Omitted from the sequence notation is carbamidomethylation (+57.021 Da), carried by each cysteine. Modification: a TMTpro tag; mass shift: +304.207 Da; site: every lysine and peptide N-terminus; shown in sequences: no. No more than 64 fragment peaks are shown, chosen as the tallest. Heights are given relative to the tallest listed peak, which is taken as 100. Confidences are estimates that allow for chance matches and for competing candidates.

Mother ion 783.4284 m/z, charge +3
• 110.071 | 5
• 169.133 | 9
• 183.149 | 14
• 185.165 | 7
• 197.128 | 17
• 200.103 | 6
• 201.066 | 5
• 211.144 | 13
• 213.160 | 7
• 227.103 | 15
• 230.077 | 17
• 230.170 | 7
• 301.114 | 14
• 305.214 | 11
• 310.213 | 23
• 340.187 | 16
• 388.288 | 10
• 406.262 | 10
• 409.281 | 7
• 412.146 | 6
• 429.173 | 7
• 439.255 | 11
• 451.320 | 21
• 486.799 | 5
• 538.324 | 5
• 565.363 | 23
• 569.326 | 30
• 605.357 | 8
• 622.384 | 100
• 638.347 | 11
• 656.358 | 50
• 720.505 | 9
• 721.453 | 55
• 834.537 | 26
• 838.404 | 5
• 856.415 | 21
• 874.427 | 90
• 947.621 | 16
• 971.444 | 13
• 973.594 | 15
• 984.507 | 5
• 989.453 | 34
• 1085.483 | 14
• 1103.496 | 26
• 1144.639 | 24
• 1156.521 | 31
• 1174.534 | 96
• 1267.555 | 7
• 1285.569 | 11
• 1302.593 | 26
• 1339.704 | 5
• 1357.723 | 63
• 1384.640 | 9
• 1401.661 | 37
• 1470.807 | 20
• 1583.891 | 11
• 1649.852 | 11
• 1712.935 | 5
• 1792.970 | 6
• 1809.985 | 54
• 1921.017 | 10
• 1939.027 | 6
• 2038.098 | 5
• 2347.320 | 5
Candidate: TYSW(+31.99)DNAQVLLVGNK
Confidence: 70%
Alternatives: TYSW(+31.99)DNAQVILVGNK (20%)
Observed mass: 2347.263 Da
Annotation for the first candidate:
| m/z | ion |
|---|---|
| 451.32 | y1 |
| 565.36 | y2 |
| 622.38 | y3 |
| 721.45 | y4 |
| 834.54 | y5 |
| 947.62 | y6 |
| 406.26 | b1 |
| 569.33 | b2 |
| 656.36 | b3 |
| 874.43 | b4 |
| 989.45 | b5 |
| 1103.50 | b6 |
| 1174.53 | b7 |
| 1302.59 | b8 |
| 1401.66 | b9 |
| 605.36 | y3-NH3 |
| 638.35 | b3-H2O |
| 856.42 | b4-H2O |
| 971.44 | b5-H2O |
| 1085.48 | b6-H2O |
| 1156.52 | b7-H2O |
| 1285.57 | b8-NH3 |
| 1384.64 | b9-NH3 |
| 185.17 | internal-VL-CO |
| 200.10 | internal-AQ |
| 213.16 | internal-VL |
| 230.08 | internal-DN |
| 301.11 | internal-DNA |
| 429.17 | internal-DNAQ |
| 305.21 | intact tag |

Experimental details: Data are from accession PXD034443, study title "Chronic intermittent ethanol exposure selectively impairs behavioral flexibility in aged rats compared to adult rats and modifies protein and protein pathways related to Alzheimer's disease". Taxonomy: Rattus norvegicus. Conditions of this sample: material: hippocampus; time: aged (70 weeks old at start); tmt mix: ethanol gavage and water gavage rats; fraction: 8. The sample was digested using trypsin. Acquired on Q Exactive HF.